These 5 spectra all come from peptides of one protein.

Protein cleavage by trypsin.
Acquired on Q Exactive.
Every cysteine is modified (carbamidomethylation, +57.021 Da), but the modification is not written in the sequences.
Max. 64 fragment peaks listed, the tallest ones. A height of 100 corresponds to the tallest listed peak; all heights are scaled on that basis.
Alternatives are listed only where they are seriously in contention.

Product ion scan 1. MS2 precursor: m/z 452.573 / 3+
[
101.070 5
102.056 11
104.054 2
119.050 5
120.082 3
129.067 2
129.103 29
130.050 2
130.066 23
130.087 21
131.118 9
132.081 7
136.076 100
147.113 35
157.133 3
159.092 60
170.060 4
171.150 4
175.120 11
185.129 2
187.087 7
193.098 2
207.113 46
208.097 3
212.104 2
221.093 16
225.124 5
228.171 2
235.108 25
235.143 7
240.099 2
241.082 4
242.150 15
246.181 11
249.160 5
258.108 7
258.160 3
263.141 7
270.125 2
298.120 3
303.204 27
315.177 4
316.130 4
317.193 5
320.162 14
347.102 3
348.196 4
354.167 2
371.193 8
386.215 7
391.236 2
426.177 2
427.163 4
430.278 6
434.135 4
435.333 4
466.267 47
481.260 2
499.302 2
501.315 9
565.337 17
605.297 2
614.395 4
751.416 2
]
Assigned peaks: {"147.113": "y1 +K", "246.181": "y2 +V", "303.204": "y3 +G", "466.267": "y4 +Y", "565.337": "y5 +V", "751.416": "y6 +W", "235.108": "b2 +AY", "348.196": "b3 +L", "605.297": "b5 +QE", "129.103": "y1-H2O", "130.087": "y1-NH3", "228.171": "y2-H2O", "225.124": "y4-NH3^2", "207.113": "a2", "193.098": "internal YG-CO", "221.093": "internal YG", "235.143": "internal VY-CO", "240.099": "internal QE-H2O", "242.150": "internal LQ", "258.108": "internal QE", "263.141": "internal VY", "298.120": "internal EW-H2O", "316.130": "internal EW", "320.162": "internal VYG", "371.193": "internal LQE", "101.070": "immonium Q", "102.056": "immonium E", "136.076": "immonium Y", "159.092": "immonium W"}
Likeliest peptide: AYLQEWVYGVK
Reliability: confident

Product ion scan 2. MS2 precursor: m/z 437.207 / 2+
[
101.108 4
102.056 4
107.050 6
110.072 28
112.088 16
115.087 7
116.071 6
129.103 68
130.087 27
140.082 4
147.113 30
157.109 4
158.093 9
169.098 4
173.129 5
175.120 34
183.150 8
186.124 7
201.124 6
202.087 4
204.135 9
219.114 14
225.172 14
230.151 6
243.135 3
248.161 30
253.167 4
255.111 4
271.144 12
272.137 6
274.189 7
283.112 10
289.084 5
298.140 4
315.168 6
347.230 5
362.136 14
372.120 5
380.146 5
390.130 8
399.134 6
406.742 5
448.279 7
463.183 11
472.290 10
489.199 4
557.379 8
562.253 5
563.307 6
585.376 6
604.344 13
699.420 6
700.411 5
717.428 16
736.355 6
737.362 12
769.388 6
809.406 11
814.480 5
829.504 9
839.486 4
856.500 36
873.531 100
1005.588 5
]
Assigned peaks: {"147.113": "y1 +K", "248.161": "y2 +T", "347.230": "y3 +V", "448.279": "y4 +T", "563.307": "y5 +D", "129.103": "y1-H2O", "130.087": "y1-NH3", "230.151": "y2-H2O", "362.136": "b3-CH4SO", "463.183": "b4-CH4SO", "562.253": "b5-CH4SO", "283.112": "a2", "101.108": "immonium K"}
Likeliest peptide: M[Oxidation]YDTVTK
Reliability: confident
Looks chimeric with: RLTTLNR, 2+, precursor 437.27. Ions: y1 175.120, b4 472.290, b5 585.376, y5 604.344, b6 699.420, y6 717.428

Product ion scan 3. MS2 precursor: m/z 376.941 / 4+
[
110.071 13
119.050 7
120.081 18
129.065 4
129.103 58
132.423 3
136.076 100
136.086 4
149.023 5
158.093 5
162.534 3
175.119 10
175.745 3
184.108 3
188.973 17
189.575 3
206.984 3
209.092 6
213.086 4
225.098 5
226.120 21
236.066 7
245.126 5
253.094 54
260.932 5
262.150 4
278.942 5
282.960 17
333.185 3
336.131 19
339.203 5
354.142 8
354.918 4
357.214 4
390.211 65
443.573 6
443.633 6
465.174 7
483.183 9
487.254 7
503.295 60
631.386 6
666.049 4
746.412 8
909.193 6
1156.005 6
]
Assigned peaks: {"175.119": "y1 +R", "262.150": "y2 +S", "333.185": "y3 +A", "390.211": "y4 +G", "503.295": "y5 +L", "631.386": "y6 +K", "746.412": "y7 +D", "253.094": "b2 +DH", "354.142": "b3 +T", "483.183": "b4 +E", "158.093": "y1-NH3", "245.126": "y2-NH3", "336.131": "b3-H2O", "465.174": "b4-H2O", "225.098": "a2", "129.065": "internal GA", "357.214": "internal IDK", "110.071": "immonium H", "136.076": "immonium Y"}
Likeliest peptide: DHTEYIDKLGASR
Reliability: confident

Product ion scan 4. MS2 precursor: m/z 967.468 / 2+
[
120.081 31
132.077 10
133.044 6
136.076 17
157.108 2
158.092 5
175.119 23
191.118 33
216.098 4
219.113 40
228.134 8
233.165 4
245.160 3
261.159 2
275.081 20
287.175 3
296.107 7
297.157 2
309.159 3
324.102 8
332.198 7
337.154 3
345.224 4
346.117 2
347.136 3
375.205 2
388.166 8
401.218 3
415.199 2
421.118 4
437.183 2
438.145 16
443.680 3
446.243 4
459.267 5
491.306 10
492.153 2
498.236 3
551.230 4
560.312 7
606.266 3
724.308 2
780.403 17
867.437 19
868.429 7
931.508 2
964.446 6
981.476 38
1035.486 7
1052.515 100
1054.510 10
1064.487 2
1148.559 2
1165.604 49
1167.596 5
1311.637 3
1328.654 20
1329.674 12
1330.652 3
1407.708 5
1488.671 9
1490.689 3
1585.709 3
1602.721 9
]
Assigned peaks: {"175.119": "y1 +R", "345.224": "y3 +VA", "459.267": "y4 +N", "560.312": "y5 +T", "780.403": "y7 +GY", "867.437": "y8 +S", "981.476": "y9 +N", "1052.515": "y10 +A", "1165.604": "y11 +I", "1328.654": "y12 +Y", "1488.671": "y13 +C", "1602.721": "y14 +N", "219.113": "b2 +AF", "332.198": "b3 +I", "446.243": "b4 +N", "606.266": "b5 +C", "157.108": "y1-H2O", "158.092": "y1-NH3", "964.446": "y9-NH3", "1035.486": "y10-NH3", "1148.559": "y11-NH3", "1311.637": "y12-NH3", "1585.709": "y14-NH3", "191.118": "a2", "216.098": "internal TN", "228.134": "internal IN", "233.165": "internal FI-CO", "261.159": "internal FI", "275.081": "internal NC", "296.107": "internal CY-CO", "324.102": "internal CY", "375.205": "internal FIN", "388.166": "internal INC", "437.183": "internal CYI", "438.145": "internal NCY", "551.230": "internal INCY", "120.081": "immonium F", "133.044": "immonium C(cam)", "136.076": "immonium Y"}
Likeliest peptide: AFINCYIANSGYTNVAR
Reliability: confident

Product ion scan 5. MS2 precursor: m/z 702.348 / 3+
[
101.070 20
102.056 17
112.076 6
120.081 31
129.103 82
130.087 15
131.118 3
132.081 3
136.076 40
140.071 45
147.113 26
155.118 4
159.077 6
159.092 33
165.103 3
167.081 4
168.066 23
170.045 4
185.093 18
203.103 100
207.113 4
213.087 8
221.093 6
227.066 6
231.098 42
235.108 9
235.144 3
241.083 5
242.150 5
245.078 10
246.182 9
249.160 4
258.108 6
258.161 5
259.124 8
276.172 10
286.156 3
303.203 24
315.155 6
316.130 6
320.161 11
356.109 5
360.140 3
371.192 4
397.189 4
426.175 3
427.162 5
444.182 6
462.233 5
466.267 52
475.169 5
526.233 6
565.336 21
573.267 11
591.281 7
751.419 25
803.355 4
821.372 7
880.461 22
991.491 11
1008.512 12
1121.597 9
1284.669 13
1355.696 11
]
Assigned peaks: {"147.113": "y1 +K", "246.182": "y2 +V", "303.203": "y3 +G", "466.267": "y4 +Y", "565.336": "y5 +V", "751.419": "y6 +W", "880.461": "y7 +E", "1008.512": "y8 +Q", "1121.597": "y9 +L", "1284.669": "y10 +Y", "1355.696": "y11 +A", "231.098": "b2 +TE", "360.140": "b3 +E", "475.169": "b4 +D", "821.372": "b7 +FKA", "129.103": "y1-H2O", "130.087": "y1-NH3", "991.491": "y8-NH3", "213.087": "b2-H2O", "803.355": "b7-H2O", "203.103": "a2", "207.113": "internal AY-CO", "221.093": "internal YG", "227.066": "internal ED-H2O", "235.108": "internal AY", "242.150": "internal LQ", "245.078": "internal ED", "258.108": "internal QE", "258.161": "internal WV-CO", "276.172": "internal FK", "286.156": "internal WV", "316.130": "internal EW", "320.161": "internal VYG", "371.192": "internal LQE", "462.233": "internal DFKA", "101.070": "immonium Q", "102.056": "immonium E", "120.081": "immonium F", "136.076": "immonium Y", "159.092": "immonium W"}
Likeliest peptide: TEEDFKAYLQEWVYGVK
Reliability: confident

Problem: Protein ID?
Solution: Glutaconate CoA-transferase subunit A (HMPREF9195_01431, A0AA87NU66, Treponema medium).

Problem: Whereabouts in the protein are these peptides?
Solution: AFINCYIANSGYTNVAR (69-85), MYDTVTK (264-270), TEEDFKAYLQEWVYGVK (271-287), AYLQEWVYGVK (277-287), DHTEYIDKLGASR (288-300).

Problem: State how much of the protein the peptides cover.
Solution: Of 321 residues, they cover 54 (17%).